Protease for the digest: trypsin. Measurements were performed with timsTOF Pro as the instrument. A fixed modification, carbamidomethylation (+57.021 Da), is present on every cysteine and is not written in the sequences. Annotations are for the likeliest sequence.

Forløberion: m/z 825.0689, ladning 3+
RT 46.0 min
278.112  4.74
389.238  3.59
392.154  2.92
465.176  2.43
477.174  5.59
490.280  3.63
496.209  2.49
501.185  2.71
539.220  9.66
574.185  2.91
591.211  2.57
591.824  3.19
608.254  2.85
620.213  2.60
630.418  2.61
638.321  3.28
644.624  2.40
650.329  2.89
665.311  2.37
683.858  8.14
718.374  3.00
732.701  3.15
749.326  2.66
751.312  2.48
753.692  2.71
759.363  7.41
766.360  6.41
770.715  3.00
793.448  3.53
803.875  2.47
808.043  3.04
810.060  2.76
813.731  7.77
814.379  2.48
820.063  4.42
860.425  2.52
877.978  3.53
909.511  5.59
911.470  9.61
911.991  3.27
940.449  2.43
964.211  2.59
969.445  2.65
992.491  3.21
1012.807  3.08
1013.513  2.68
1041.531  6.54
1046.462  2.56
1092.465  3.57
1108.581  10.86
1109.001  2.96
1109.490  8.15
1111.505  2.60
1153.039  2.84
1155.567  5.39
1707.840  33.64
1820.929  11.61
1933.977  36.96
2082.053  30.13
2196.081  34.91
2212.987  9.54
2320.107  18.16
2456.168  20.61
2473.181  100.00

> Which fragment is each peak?
389.238 [y3 +EIK], 630.418 [y5 +KL], 490.280 [y8^2 +ADY], 1108.581 [y9 +E], 1707.840 [y15], 1820.929 [y16 +L], 2082.053 [y18 +FN], 1041.531 [y18^2], 2196.081 [y19 +N], 732.701 [y19^3], 1155.567 [y20^2 +N], 770.715 [y20^3], 278.112 [b2 +YN], 392.154 [b3 +N], 539.220 [b4 +F], 766.360 [b6 +NL], 1109.490 [b9 +DDI], 638.321 [y11-H2O^2], 749.326 [b6-NH3], 1092.465 [b9-NH3], 2473.181 [precursor]

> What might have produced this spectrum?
{"YNNFNLDDIANAEADYKLEIK": 0.99}